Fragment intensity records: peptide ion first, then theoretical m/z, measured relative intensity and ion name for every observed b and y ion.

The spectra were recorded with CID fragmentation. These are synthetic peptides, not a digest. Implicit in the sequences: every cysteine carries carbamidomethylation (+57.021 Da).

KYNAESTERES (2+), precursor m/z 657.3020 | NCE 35
m/z:292.166, RelativeIntensity:0.10, ion:b2
m/z:391.194, RelativeIntensity:0.21, ion:y3
m/z:406.208, RelativeIntensity:0.05, ion:b3
m/z:462.209, RelativeIntensity:0.01, ion:b8 2+
m/z:477.246, RelativeIntensity:0.04, ion:b4
m/z:520.236, RelativeIntensity:0.08, ion:y4
m/z:540.259, RelativeIntensity:0.29, ion:b9 2+
m/z:593.255, RelativeIntensity:0.07, ion:y10 2+
m/z:604.781, RelativeIntensity:0.60, ion:b10 2+
m/z:606.288, RelativeIntensity:0.23, ion:b5
m/z:621.284, RelativeIntensity:0.21, ion:y5
m/z:693.320, RelativeIntensity:0.04, ion:b6
m/z:708.316, RelativeIntensity:0.78, ion:y6
m/z:794.368, RelativeIntensity:0.03, ion:b7
m/z:837.358, RelativeIntensity:0.64, ion:y7
m/z:908.396, RelativeIntensity:0.49, ion:y8
m/z:923.411, RelativeIntensity:0.17, ion:b8
m/z:1022.439, RelativeIntensity:0.95, ion:y9
m/z:1079.512, RelativeIntensity:0.01, ion:b9
m/z:1185.502, RelativeIntensity:1.00, ion:y10
m/z:1208.554, RelativeIntensity:0.01, ion:b10

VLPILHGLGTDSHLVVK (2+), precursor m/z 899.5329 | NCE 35
m/z:310.213, RelativeIntensity:0.02, ion:b3
m/z:345.250, RelativeIntensity:0.04, ion:y3
m/z:423.297, RelativeIntensity:0.06, ion:b4
m/z:458.334, RelativeIntensity:0.04, ion:y4
m/z:536.381, RelativeIntensity:0.10, ion:b5
m/z:595.393, RelativeIntensity:0.02, ion:y5
m/z:631.846, RelativeIntensity:0.12, ion:y12 2+
m/z:670.870, RelativeIntensity:0.15, ion:b13 2+
m/z:673.440, RelativeIntensity:0.25, ion:b6
m/z:682.425, RelativeIntensity:0.21, ion:y6
m/z:688.388, RelativeIntensity:0.14, ion:y13 2+
m/z:727.412, RelativeIntensity:0.27, ion:b14 2+
m/z:730.461, RelativeIntensity:0.09, ion:b7
m/z:776.946, RelativeIntensity:0.62, ion:b15 2+
m/z:793.457, RelativeIntensity:1.00, ion:y15 2+
m/z:797.452, RelativeIntensity:0.06, ion:y7
m/z:826.480, RelativeIntensity:0.60, ion:b16 2+
m/z:843.545, RelativeIntensity:0.21, ion:b8
m/z:849.999, RelativeIntensity:0.08, ion:y16 2+
m/z:955.521, RelativeIntensity:0.30, ion:y9
m/z:1001.614, RelativeIntensity:0.03, ion:b10
m/z:1068.605, RelativeIntensity:0.11, ion:y10
m/z:1116.641, RelativeIntensity:0.20, ion:b11
m/z:1125.626, RelativeIntensity:0.54, ion:y11
m/z:1203.673, RelativeIntensity:0.02, ion:b12
m/z:1262.685, RelativeIntensity:0.42, ion:y12
m/z:1340.732, RelativeIntensity:0.07, ion:b13
m/z:1375.769, RelativeIntensity:0.10, ion:y13
m/z:1453.816, RelativeIntensity:0.07, ion:b14
m/z:1488.853, RelativeIntensity:0.01, ion:y14
m/z:1552.885, RelativeIntensity:0.05, ion:b15
m/z:1585.906, RelativeIntensity:0.03, ion:y15
m/z:1651.953, RelativeIntensity:0.02, ion:b16

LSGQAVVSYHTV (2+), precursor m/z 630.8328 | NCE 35
m/z:201.123, RelativeIntensity:0.06, ion:b2
m/z:219.134, RelativeIntensity:0.04, ion:y2
m/z:258.145, RelativeIntensity:0.01, ion:b3
m/z:353.182, RelativeIntensity:0.02, ion:y6 2+
m/z:356.193, RelativeIntensity:0.13, ion:y3
m/z:386.203, RelativeIntensity:0.14, ion:b4
m/z:402.716, RelativeIntensity:0.03, ion:y7 2+
m/z:438.235, RelativeIntensity:0.06, ion:y8 2+
m/z:457.241, RelativeIntensity:0.19, ion:b5
m/z:502.264, RelativeIntensity:0.05, ion:y9 2+
m/z:519.256, RelativeIntensity:0.17, ion:y4
m/z:521.769, RelativeIntensity:0.11, ion:b10 2+
m/z:530.775, RelativeIntensity:0.09, ion:y10 2+
m/z:556.309, RelativeIntensity:0.41, ion:b6
m/z:572.293, RelativeIntensity:0.43, ion:b11 2+
m/z:574.291, RelativeIntensity:0.11, ion:y11 2+
m/z:606.288, RelativeIntensity:1.00, ion:y5
m/z:655.377, RelativeIntensity:0.36, ion:b7
m/z:705.357, RelativeIntensity:0.89, ion:y6
m/z:742.409, RelativeIntensity:0.11, ion:b8
m/z:804.425, RelativeIntensity:0.45, ion:y7
m/z:875.462, RelativeIntensity:0.44, ion:y8
m/z:905.473, RelativeIntensity:0.07, ion:b9
m/z:1003.521, RelativeIntensity:0.03, ion:y9
m/z:1042.532, RelativeIntensity:0.11, ion:b10
m/z:1060.542, RelativeIntensity:0.17, ion:y10
m/z:1143.579, RelativeIntensity:0.01, ion:b11
m/z:1147.574, RelativeIntensity:0.03, ion:y11

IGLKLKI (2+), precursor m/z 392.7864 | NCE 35
m/z:132.102, RelativeIntensity:0.16, ion:y1
m/z:171.113, RelativeIntensity:0.11, ion:b2
m/z:260.197, RelativeIntensity:0.05, ion:y2
m/z:284.197, RelativeIntensity:0.04, ion:b3
m/z:307.734, RelativeIntensity:0.19, ion:y5 2+
m/z:327.239, RelativeIntensity:0.32, ion:b6 2+
m/z:336.244, RelativeIntensity:0.74, ion:y6 2+
m/z:373.281, RelativeIntensity:0.15, ion:y3
m/z:412.292, RelativeIntensity:0.14, ion:b4
m/z:501.376, RelativeIntensity:0.20, ion:y4
m/z:525.376, RelativeIntensity:0.20, ion:b5
m/z:614.460, RelativeIntensity:0.23, ion:y5
m/z:653.471, RelativeIntensity:0.43, ion:b6
m/z:671.481, RelativeIntensity:1.00, ion:y6

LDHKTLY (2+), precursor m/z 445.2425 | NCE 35
m/z:182.081, RelativeIntensity:0.28, ion:y1
m/z:229.118, RelativeIntensity:0.08, ion:b2
m/z:295.165, RelativeIntensity:0.06, ion:y2
m/z:298.164, RelativeIntensity:0.01, ion:b5 2+
m/z:331.187, RelativeIntensity:1.00, ion:y5 2+
m/z:354.706, RelativeIntensity:0.40, ion:b6 2+
m/z:366.177, RelativeIntensity:0.09, ion:b3
m/z:388.701, RelativeIntensity:0.32, ion:y6 2+
m/z:396.213, RelativeIntensity:0.02, ion:y3
m/z:494.272, RelativeIntensity:0.03, ion:b4
m/z:524.308, RelativeIntensity:0.12, ion:y4
m/z:595.320, RelativeIntensity:0.07, ion:b5
m/z:661.367, RelativeIntensity:0.25, ion:y5
m/z:708.404, RelativeIntensity:0.23, ion:b6
m/z:776.394, RelativeIntensity:0.05, ion:y6

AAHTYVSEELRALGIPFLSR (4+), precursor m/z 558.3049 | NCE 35
m/z:262.151, RelativeIntensity:0.02, ion:y2
m/z:310.182, RelativeIntensity:1.00, ion:y5 2+
m/z:375.235, RelativeIntensity:0.11, ion:y3
m/z:430.201, RelativeIntensity:0.02, ion:b8 2+
m/z:443.558, RelativeIntensity:0.02, ion:b12 3+
m/z:457.942, RelativeIntensity:0.01, ion:y12 3+
m/z:487.295, RelativeIntensity:0.02, ion:y9 2+
m/z:494.722, RelativeIntensity:0.01, ion:b9 2+
m/z:500.956, RelativeIntensity:0.08, ion:y13 3+
m/z:522.303, RelativeIntensity:0.15, ion:y4
m/z:529.967, RelativeIntensity:0.06, ion:y14 3+
m/z:537.954, RelativeIntensity:0.11, ion:b15 3+
m/z:544.251, RelativeIntensity:0.05, ion:b5
m/z:570.305, RelativeIntensity:0.02, ion:b16 3+
m/z:619.356, RelativeIntensity:0.35, ion:y5
m/z:621.888, RelativeIntensity:0.06, ion:y11 2+
m/z:629.315, RelativeIntensity:0.02, ion:b11 2+
m/z:643.320, RelativeIntensity:0.01, ion:b6
m/z:651.026, RelativeIntensity:0.01, ion:y17 3+
m/z:657.023, RelativeIntensity:0.03, ion:b18 3+
m/z:664.833, RelativeIntensity:0.04, ion:b12 2+
m/z:686.034, RelativeIntensity:0.02, ion:b19 3+
m/z:686.409, RelativeIntensity:0.01, ion:y12 2+
m/z:696.713, RelativeIntensity:0.02, ion:y18 3+
m/z:721.375, RelativeIntensity:0.11, ion:b13 2+
m/z:730.352, RelativeIntensity:0.01, ion:b7
m/z:732.440, RelativeIntensity:0.03, ion:y6
m/z:749.886, RelativeIntensity:0.84, ion:b14 2+
m/z:750.930, RelativeIntensity:0.22, ion:y13 2+
m/z:789.462, RelativeIntensity:0.02, ion:y7
m/z:806.428, RelativeIntensity:0.91, ion:b15 2+

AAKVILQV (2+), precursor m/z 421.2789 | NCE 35
m/z:143.081, RelativeIntensity:0.03, ion:b2
m/z:242.168, RelativeIntensity:0.05, ion:b5 2+
m/z:246.145, RelativeIntensity:0.13, ion:y2
m/z:271.176, RelativeIntensity:0.05, ion:b3
m/z:298.710, RelativeIntensity:0.03, ion:b6 2+
m/z:359.229, RelativeIntensity:0.28, ion:y3
m/z:362.739, RelativeIntensity:1.00, ion:b7 2+
m/z:370.245, RelativeIntensity:0.04, ion:b4
m/z:472.313, RelativeIntensity:0.03, ion:y4
m/z:483.329, RelativeIntensity:0.37, ion:b5
m/z:571.381, RelativeIntensity:0.06, ion:y5
m/z:596.413, RelativeIntensity:0.32, ion:b6
m/z:699.476, RelativeIntensity:0.10, ion:y6
m/z:724.472, RelativeIntensity:0.46, ion:b7

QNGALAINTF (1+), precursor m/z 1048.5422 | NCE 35
m/z:371.167, RelativeIntensity:0.07, ion:b4
m/z:381.177, RelativeIntensity:0.07, ion:y3
m/z:484.251, RelativeIntensity:0.11, ion:b5
m/z:494.261, RelativeIntensity:0.11, ion:y4
m/z:555.289, RelativeIntensity:0.33, ion:b6
m/z:565.298, RelativeIntensity:0.26, ion:y5
m/z:668.373, RelativeIntensity:0.89, ion:b7
m/z:678.382, RelativeIntensity:0.30, ion:y6
m/z:749.419, RelativeIntensity:0.07, ion:y7
m/z:782.416, RelativeIntensity:0.59, ion:b8
m/z:806.441, RelativeIntensity:0.26, ion:y8
m/z:883.463, RelativeIntensity:1.00, ion:b9
m/z:920.484, RelativeIntensity:0.04, ion:y9

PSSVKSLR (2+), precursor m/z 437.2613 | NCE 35
m/z:175.119, RelativeIntensity:0.13, ion:y1
m/z:185.092, RelativeIntensity:0.17, ion:b2
m/z:250.147, RelativeIntensity:0.06, ion:b5 2+
m/z:252.169, RelativeIntensity:0.04, ion:y4 2+
m/z:272.124, RelativeIntensity:0.08, ion:b3
m/z:288.203, RelativeIntensity:0.08, ion:y2
m/z:301.703, RelativeIntensity:0.25, ion:y5 2+
m/z:345.219, RelativeIntensity:0.62, ion:y6 2+
m/z:350.205, RelativeIntensity:0.04, ion:b7 2+
m/z:371.193, RelativeIntensity:0.25, ion:b4
m/z:375.235, RelativeIntensity:0.52, ion:y3
m/z:388.735, RelativeIntensity:1.00, ion:y7 2+
m/z:499.287, RelativeIntensity:0.12, ion:b5
m/z:503.330, RelativeIntensity:0.60, ion:y4
m/z:602.398, RelativeIntensity:0.27, ion:y5
m/z:689.430, RelativeIntensity:0.71, ion:y6
m/z:699.404, RelativeIntensity:0.19, ion:b7
m/z:776.462, RelativeIntensity:0.37, ion:y7

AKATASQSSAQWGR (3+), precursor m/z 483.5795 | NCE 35
m/z:175.119, RelativeIntensity:0.07, ion:y1
m/z:200.139, RelativeIntensity:0.12, ion:b2
m/z:209.614, RelativeIntensity:0.02, ion:y3 2+
m/z:232.140, RelativeIntensity:0.26, ion:y2
m/z:265.650, RelativeIntensity:0.02, ion:b6 2+
m/z:273.643, RelativeIntensity:0.14, ion:y4 2+
m/z:309.161, RelativeIntensity:0.12, ion:y5 2+
m/z:329.680, RelativeIntensity:0.14, ion:b7 2+
m/z:352.677, RelativeIntensity:0.16, ion:y6 2+
m/z:372.224, RelativeIntensity:0.12, ion:b4
m/z:373.196, RelativeIntensity:0.19, ion:b8 2+
m/z:396.193, RelativeIntensity:0.23, ion:y7 2+
m/z:416.712, RelativeIntensity:0.16, ion:b9 2+
m/z:418.220, RelativeIntensity:0.88, ion:y3
m/z:443.261, RelativeIntensity:0.51, ion:b5
m/z:452.230, RelativeIntensity:0.23, ion:b10 2+
m/z:460.223, RelativeIntensity:0.14, ion:y8 2+
m/z:503.739, RelativeIntensity:0.09, ion:y9 2+
m/z:516.259, RelativeIntensity:0.40, ion:b11 2+
m/z:530.293, RelativeIntensity:0.14, ion:b6
m/z:539.257, RelativeIntensity:0.12, ion:y10 2+
m/z:546.278, RelativeIntensity:1.00, ion:y4
m/z:589.781, RelativeIntensity:0.05, ion:y11 2+
m/z:609.299, RelativeIntensity:0.19, ion:b12 2+
m/z:617.315, RelativeIntensity:0.74, ion:y5
m/z:625.300, RelativeIntensity:0.12, ion:y12 2+
m/z:637.810, RelativeIntensity:0.05, ion:b13 2+
m/z:658.352, RelativeIntensity:0.19, ion:b7
m/z:689.347, RelativeIntensity:0.02, ion:y13 2+
m/z:704.347, RelativeIntensity:0.35, ion:y6
m/z:745.384, RelativeIntensity:0.12, ion:b8
m/z:791.379, RelativeIntensity:0.30, ion:y7
m/z:832.416, RelativeIntensity:0.09, ion:b9
m/z:903.453, RelativeIntensity:0.12, ion:b10